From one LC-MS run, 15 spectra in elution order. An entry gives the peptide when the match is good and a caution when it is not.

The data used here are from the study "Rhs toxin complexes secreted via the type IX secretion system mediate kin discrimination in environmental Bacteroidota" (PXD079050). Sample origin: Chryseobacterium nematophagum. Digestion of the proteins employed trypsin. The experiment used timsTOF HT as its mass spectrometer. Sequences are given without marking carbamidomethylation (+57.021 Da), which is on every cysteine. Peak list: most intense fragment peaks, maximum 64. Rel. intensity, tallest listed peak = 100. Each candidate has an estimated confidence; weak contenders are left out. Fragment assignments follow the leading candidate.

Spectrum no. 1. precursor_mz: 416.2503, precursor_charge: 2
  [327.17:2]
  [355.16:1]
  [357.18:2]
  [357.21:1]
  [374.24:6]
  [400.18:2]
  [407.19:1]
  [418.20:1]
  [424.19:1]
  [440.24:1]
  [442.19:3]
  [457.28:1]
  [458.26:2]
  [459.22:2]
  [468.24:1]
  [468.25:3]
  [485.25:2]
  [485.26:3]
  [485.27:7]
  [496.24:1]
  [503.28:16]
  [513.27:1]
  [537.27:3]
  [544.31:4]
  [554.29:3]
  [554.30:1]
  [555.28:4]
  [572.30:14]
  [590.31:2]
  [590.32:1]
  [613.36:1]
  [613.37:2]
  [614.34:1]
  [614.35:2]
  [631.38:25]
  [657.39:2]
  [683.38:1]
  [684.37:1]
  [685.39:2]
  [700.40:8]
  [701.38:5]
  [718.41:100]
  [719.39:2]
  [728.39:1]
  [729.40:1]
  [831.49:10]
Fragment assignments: 374.24 y3 +NLK, 503.28 y4 +E, 631.38 y5 +K, 718.41 y6 +S, 458.26 b4, 572.30 b5 +N, 685.39 b6 +L, 357.21 y3-NH3, 485.27 y4-H2O, 613.37 y5-H2O, 614.35 y5-NH3, 700.40 y6-H2O, 701.38 y6-NH3, 440.24 b4-H2O, 554.29 b5-H2O, 555.28 b5-NH3, 657.39 a6, 831.49 p, 459.22 int. SKEN
Leading candidate: ISKENLK [95%]
PTMs: none; Chemical formula: C36H66N10O12

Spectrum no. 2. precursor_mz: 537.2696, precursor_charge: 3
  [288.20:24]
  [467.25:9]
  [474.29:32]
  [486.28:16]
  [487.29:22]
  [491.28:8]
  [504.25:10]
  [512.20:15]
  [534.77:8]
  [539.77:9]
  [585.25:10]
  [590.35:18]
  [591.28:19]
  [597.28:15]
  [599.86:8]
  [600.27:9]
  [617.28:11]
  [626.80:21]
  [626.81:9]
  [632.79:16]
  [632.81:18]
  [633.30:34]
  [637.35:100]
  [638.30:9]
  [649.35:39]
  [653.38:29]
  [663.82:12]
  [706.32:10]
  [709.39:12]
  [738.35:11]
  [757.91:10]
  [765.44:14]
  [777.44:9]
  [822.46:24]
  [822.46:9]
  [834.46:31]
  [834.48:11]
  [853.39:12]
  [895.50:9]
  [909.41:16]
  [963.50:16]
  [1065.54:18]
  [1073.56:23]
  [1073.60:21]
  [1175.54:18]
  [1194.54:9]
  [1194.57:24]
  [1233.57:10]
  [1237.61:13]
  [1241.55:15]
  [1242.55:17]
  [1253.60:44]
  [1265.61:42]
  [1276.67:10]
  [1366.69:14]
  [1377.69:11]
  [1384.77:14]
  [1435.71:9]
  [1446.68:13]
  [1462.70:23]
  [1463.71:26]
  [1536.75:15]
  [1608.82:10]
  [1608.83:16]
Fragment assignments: 288.20 y2 +LR, 474.29 y3 +W, 637.35 y4 +Y, 765.44 y5 +K, 822.46 y6 +G, 1065.54 y8 +NE, 467.25 y7-H2O^2
Leading candidate: MNLADNEGKYWLR [85%]
PTMs: none; Chemical formula: C71H108N20O21S; Protein: T9SS C-terminal target domain-containing protein (D1631_04930, A0A3M7TCW8)

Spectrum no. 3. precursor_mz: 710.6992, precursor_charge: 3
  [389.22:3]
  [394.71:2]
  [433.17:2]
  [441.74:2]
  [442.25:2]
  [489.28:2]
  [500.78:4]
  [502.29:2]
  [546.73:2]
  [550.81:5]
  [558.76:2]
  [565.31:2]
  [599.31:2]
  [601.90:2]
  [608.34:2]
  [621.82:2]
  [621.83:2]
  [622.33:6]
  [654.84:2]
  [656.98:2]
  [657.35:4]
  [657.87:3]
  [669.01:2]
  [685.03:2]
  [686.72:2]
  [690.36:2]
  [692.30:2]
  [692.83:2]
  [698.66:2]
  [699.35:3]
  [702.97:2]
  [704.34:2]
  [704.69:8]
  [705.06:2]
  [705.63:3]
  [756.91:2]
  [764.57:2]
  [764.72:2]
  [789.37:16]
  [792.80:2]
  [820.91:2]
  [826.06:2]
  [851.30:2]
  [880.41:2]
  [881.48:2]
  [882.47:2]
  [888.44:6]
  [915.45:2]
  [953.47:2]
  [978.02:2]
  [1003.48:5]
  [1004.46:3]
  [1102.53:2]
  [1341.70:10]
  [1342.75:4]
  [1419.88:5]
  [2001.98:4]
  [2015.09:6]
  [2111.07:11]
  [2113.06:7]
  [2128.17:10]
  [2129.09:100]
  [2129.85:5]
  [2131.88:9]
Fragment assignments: -
Leading candidate: no reliable match

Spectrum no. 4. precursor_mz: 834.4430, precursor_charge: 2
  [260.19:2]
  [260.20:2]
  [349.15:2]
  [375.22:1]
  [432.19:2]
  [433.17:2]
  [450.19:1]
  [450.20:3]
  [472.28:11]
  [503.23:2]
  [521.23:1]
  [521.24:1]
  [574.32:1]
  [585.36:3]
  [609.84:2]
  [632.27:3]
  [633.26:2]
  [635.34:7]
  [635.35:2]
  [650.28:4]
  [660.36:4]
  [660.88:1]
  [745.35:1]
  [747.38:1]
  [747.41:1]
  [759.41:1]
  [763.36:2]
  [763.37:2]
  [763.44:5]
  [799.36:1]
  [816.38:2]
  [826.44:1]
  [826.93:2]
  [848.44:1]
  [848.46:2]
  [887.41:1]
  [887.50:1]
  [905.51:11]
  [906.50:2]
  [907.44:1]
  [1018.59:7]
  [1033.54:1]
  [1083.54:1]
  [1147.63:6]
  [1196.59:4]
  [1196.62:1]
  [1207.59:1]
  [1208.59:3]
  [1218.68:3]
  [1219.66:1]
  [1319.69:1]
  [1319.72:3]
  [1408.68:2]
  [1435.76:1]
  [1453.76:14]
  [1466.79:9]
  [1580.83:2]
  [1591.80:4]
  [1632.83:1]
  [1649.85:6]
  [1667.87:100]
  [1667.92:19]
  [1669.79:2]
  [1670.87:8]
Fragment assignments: -
Leading candidate: not identified

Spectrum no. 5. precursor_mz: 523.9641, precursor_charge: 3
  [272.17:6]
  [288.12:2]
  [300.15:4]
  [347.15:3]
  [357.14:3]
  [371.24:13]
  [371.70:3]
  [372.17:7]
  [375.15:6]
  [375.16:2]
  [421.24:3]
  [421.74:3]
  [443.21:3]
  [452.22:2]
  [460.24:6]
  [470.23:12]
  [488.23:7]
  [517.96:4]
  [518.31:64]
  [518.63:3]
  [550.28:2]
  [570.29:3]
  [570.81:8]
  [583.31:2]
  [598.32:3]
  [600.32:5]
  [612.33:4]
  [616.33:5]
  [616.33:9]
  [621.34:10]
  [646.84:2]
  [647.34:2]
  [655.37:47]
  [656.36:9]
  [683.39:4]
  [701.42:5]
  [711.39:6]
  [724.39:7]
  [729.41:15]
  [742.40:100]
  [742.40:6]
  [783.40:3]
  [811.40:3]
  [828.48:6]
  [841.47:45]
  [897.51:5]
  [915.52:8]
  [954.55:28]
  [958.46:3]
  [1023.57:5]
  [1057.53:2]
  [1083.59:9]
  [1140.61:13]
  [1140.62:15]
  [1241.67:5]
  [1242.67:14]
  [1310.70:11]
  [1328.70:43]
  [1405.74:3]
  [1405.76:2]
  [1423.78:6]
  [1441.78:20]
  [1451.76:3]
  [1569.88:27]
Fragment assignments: -
Leading candidate: no confident match

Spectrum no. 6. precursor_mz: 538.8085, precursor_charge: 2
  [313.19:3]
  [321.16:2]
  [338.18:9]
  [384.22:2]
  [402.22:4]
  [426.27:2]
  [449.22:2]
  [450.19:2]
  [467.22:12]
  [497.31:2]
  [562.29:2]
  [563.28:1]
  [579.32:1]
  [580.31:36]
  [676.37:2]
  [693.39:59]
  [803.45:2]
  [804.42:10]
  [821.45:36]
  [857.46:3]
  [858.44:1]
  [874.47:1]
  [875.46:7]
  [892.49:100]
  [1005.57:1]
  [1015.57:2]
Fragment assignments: 338.18 y2 +YR, 313.19 b3 +VVN, 426.27 b4 +L, 321.16 y2-NH3
Leading candidate: VVNLIEAYR [35%] / VVNLIAEYR [10%]
Two adjacent residues could be the other way round.

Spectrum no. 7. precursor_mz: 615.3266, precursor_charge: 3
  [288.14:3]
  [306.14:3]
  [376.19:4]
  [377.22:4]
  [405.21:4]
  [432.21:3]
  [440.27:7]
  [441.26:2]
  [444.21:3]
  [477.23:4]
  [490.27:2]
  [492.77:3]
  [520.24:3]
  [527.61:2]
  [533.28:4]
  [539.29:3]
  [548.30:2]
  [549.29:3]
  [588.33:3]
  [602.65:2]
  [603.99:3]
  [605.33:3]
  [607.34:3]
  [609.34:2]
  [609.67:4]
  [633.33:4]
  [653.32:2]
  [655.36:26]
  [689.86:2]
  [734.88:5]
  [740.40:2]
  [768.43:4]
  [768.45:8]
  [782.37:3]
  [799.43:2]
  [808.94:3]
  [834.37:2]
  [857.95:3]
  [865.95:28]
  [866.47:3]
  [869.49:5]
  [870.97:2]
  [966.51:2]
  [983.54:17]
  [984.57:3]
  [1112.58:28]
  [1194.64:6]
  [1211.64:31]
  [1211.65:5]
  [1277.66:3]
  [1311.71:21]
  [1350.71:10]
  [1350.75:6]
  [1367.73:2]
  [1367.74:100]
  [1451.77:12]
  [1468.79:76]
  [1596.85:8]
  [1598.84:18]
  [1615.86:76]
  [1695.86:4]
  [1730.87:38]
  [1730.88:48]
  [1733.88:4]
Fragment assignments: -
Leading candidate: no peptide assigned

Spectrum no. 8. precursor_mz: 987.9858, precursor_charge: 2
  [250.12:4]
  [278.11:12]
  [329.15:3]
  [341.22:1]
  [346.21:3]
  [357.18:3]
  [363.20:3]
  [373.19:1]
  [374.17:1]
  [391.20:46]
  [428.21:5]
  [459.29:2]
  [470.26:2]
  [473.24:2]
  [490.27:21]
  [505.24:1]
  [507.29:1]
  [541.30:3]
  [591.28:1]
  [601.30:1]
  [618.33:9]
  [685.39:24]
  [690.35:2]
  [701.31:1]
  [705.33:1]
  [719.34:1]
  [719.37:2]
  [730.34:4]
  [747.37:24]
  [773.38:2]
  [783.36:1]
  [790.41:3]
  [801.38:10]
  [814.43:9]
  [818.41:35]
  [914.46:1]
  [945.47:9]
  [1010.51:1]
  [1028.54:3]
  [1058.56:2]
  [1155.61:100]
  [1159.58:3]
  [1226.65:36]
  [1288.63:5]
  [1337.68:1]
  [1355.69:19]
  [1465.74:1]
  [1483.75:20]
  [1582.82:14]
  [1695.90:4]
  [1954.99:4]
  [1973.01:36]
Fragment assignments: -
Leading candidate: no reliable match
A peptide near this m/z would explain some peaks: NYIVQEAPIMEPELQAK (2+, m/z 987.01): 278.11 b2, 346.21 y3, 391.20 b3, 459.29 y4, 490.27 b4, 618.33 b5, 685.39 y6, 747.37 b6, 814.43 y7, 818.41 b7, 945.47 y8, 1028.54 b9, 1058.56 y9, 1155.61 y10, 1159.58 b10, 1226.65 y11, 1288.63 b11, 1355.69 y12, 1483.75 y13, 1582.82 y14, 1695.90 y15

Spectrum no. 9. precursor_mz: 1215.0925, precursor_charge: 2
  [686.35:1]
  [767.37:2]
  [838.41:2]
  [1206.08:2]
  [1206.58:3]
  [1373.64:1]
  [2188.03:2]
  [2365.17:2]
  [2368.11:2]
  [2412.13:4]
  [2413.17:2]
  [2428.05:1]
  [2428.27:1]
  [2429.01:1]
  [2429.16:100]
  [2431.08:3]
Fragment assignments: 767.37 y7, 838.41 y8 +A, 1373.64 y13, 2188.03 y23, 686.35 b8, 1206.08 p-H2O^2, 1206.58 p-NH3^2, 2429.16 p
Leading candidate: QLGGSATAGLEASM(ox)STLAGSFDSVR [50%] / QLGGSATAGLESSMSTLAGSFDSVR [5%]
Another sequence also explains some of the peaks.

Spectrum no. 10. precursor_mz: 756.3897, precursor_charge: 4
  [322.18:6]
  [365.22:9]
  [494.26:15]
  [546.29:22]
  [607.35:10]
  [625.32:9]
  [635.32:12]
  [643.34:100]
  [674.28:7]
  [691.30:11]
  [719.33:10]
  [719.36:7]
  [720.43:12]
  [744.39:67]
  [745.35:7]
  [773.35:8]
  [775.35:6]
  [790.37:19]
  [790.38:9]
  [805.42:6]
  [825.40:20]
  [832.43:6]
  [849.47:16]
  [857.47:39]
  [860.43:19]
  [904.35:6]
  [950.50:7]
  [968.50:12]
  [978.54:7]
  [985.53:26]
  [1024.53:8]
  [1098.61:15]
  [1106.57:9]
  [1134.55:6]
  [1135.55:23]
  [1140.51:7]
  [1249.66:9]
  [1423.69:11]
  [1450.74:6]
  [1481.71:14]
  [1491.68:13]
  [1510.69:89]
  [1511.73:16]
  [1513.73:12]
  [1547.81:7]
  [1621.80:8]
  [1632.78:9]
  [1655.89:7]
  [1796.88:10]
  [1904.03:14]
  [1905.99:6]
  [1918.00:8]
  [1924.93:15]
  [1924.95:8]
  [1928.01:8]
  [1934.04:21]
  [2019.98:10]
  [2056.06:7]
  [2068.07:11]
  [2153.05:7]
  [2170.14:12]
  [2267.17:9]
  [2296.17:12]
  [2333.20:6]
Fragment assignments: 546.29 y5, 643.34 y6 +P, 322.18 y6^2, 744.39 y7 +T, 857.47 y8 +I, 985.53 y9 +Q, 1098.61 y10 +I, 691.30 b6, 790.37 b7 +V, 1481.71 b14, 825.40 b16^2 +PA, 1796.88 b17 +F, 1924.93 b18 +Q, 968.50 y9-NH3, 674.28 b6-NH3, 773.35 b7-NH3, 1632.78 b16-NH3, 2019.98 b19-H2O, 635.32 int. PTDHLA
Leading candidate: INYDANVPTDHLAGPAFQIQITPPSTNK [90%]
PTMs: none; Chemical formula: C135H208N36O43
Probably co-isolated: YGWWTYIETGNPTIRPVASSEKDEVK (4+, m/z 757.38): 1655.89 y15, 1928.01 y18, 2170.14 y20, 2333.20 y21

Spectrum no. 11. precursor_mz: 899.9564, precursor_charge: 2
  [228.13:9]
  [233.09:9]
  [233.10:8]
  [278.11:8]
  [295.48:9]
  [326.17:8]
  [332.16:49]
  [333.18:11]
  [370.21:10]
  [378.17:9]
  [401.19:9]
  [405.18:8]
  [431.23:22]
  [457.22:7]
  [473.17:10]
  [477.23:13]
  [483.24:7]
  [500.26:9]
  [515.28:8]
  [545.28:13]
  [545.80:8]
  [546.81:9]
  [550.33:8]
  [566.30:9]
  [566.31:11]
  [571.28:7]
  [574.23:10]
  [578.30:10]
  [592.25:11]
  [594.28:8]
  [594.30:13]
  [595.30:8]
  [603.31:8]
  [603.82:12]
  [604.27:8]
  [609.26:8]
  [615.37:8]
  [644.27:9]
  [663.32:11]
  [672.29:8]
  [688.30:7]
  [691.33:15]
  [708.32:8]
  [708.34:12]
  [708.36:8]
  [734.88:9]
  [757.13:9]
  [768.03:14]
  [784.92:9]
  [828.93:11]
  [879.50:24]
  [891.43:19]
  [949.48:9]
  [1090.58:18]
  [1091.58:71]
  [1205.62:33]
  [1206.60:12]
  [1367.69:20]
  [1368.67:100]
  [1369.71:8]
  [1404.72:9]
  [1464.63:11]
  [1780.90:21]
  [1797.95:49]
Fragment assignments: -
Leading candidate: not identified
A peptide near this m/z would explain some peaks: TMVVYNPDITNYIVR (2+, m/z 899.46): 332.16 b3, 431.23 b4, 550.33 y4, 708.34 b6, 1090.58 y9, 1367.69 y11

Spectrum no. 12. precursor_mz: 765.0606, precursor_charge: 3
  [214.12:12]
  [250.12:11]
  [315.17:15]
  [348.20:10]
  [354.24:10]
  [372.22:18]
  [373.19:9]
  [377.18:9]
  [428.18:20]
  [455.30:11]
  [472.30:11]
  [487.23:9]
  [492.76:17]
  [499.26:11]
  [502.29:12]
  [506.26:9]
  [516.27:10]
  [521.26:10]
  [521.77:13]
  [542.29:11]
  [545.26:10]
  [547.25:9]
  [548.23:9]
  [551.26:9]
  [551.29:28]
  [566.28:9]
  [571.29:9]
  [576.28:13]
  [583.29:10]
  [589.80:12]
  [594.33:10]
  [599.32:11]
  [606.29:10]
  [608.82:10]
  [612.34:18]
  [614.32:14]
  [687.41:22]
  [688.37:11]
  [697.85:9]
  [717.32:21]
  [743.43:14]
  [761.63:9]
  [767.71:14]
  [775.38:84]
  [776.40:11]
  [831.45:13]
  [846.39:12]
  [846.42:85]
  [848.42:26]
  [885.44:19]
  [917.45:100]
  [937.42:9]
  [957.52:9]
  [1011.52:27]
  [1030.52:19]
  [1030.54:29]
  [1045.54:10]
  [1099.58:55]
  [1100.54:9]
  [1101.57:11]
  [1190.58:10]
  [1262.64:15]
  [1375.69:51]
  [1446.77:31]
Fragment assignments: -
Leading candidate: no confident match
A peptide near this m/z would explain some peaks: ITSQVTLNGNAYIAASGCVPQK (3+, m/z 764.72): 372.22 y3, 743.43 b7, 775.38 y7, 846.42 y8, 917.45 y9, 1030.54 y10, 1099.58 b11, 1262.64 b12

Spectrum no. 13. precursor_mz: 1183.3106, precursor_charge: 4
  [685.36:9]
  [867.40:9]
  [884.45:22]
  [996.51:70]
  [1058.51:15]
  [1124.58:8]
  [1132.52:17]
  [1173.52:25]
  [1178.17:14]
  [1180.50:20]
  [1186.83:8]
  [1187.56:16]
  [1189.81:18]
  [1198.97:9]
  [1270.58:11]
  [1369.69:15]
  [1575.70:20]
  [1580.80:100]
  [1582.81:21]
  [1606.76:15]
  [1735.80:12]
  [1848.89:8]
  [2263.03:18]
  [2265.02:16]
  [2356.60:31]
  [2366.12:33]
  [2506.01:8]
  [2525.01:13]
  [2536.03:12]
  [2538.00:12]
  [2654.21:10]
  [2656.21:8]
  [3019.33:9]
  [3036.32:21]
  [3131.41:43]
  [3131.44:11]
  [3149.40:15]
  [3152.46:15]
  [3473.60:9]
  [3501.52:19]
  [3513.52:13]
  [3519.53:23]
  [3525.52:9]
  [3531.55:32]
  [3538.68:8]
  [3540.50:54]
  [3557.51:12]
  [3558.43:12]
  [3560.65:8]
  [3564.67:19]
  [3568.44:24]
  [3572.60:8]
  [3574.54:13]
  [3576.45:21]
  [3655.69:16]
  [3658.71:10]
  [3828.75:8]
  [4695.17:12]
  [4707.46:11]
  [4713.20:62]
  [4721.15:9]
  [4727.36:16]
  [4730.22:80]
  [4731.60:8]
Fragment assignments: -
Leading candidate: no reliable match

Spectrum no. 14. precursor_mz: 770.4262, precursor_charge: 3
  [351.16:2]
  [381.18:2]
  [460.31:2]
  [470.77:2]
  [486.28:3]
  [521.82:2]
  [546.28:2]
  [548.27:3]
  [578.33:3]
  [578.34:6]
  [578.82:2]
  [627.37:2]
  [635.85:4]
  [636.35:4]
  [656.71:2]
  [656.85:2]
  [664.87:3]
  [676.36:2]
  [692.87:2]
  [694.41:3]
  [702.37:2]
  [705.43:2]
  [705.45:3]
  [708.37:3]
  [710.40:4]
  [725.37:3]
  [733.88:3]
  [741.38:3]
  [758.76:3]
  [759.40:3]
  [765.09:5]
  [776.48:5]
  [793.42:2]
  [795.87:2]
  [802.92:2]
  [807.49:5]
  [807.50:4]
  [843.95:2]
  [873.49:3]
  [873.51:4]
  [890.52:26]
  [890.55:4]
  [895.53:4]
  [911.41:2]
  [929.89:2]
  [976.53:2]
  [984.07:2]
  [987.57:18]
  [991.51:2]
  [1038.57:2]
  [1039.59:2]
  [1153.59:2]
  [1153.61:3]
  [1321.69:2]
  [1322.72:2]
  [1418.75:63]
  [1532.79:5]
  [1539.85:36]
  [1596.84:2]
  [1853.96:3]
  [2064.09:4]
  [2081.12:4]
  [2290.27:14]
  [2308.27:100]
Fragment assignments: -
Leading candidate: unassigned
A peptide near this m/z would explain some peaks: VKVQHIANPPADGSSIAYTLVK (3+, m/z 770.08): 460.31 y4, 694.41 y6, 776.48 b7, 807.49 y7, 890.52 b8, 987.57 b9, 1153.61 y11, 1321.69 y13, 1418.75 y14, 1532.79 y15

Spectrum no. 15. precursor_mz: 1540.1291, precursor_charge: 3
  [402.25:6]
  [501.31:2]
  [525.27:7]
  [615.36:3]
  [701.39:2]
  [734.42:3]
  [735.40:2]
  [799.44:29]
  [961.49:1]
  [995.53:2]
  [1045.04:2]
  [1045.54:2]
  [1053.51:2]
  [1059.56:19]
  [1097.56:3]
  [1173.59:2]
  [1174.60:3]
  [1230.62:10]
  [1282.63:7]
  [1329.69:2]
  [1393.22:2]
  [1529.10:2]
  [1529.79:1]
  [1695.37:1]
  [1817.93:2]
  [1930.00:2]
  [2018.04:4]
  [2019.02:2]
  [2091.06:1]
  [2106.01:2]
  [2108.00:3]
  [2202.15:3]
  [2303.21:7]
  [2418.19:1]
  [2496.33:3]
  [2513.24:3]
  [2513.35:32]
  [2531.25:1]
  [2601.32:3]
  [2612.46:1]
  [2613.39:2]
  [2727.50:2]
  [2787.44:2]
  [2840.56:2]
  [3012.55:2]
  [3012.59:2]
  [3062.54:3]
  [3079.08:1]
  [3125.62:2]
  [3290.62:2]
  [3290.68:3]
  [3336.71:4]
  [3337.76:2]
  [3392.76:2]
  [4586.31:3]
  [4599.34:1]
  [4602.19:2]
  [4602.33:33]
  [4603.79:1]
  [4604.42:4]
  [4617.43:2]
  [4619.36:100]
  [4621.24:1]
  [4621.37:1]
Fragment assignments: -
Leading candidate: no peptide assigned